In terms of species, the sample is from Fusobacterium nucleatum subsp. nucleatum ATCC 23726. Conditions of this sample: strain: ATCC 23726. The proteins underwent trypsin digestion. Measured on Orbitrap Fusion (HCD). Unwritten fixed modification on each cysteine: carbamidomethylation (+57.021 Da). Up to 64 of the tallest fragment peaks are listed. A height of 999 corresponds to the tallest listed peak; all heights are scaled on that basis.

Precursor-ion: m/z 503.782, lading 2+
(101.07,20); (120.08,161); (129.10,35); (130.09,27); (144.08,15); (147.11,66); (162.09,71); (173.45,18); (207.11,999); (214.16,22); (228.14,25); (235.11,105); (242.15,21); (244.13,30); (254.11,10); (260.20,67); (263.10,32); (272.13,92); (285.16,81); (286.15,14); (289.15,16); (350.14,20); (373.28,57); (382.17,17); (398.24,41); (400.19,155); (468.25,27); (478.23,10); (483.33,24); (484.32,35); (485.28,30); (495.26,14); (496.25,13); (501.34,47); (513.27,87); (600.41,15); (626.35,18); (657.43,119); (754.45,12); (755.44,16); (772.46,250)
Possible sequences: {"SFDGVQILK": "99%"}
PTMs: none; Chemical formula: C46H75N11O14; Calculated mass: 1005.5495 Da; Explained intensity: 87%; Cleavages seen: 7 of 8; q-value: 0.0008; From protein: Spermidine/putrescine import ATP-binding protein PotA (potA, Q8RI39); Protein positions: 14-22; Organism: Fusobacterium nucleatum; Order not fixed by the main ion series: S1-F2
Assigned peaks: 147.11 = y(1); 260.20 = y(2); 373.28 = y(3); 501.34 = y(4); 600.41 = y(5); 657.43 = y(6); 772.46 = y(7); 235.11 = b(2); 350.14 = b(3); 129.10 = y(1)-H2O; 130.09 = y(1)-NH3; 483.33 = y(4)-H2O; 484.32 = y(4)-NH3; 754.45 = y(7)-H2O; 755.44 = y(7)-NH3; 207.11 = a(2); 214.16 = int QI-CO; 228.14 = int VQ; 242.15 = int QI; 263.10 = int FD; 272.13 = int DGV; 285.16 = int GVQ; 398.24 = int GVQI; 400.19 = int DGVQ; 101.07 = Q immonium; 120.08 = F immonium